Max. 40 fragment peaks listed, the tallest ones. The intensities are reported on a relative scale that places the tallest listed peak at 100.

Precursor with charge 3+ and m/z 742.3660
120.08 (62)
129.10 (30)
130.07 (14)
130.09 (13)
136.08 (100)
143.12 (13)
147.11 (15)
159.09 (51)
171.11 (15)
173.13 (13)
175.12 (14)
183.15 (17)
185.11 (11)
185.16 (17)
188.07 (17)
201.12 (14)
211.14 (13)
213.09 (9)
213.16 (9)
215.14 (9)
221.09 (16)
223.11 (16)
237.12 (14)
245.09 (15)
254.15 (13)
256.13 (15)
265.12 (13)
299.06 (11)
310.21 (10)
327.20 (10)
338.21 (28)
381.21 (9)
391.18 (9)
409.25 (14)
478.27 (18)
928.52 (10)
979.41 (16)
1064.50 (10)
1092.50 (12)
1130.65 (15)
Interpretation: unassigned
Observed mass: 2224.076 Da

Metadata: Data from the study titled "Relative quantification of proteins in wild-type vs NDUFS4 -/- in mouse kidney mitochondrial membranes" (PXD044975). Sample species: Mus musculus. Sample conditions: material: kidney mitochondrial membranes; genotype: wild type; health: healthy; time: age 4-5 weeks. Protease used: trypsin. MS2 spectra: HCD, acquired on Q Exactive HF.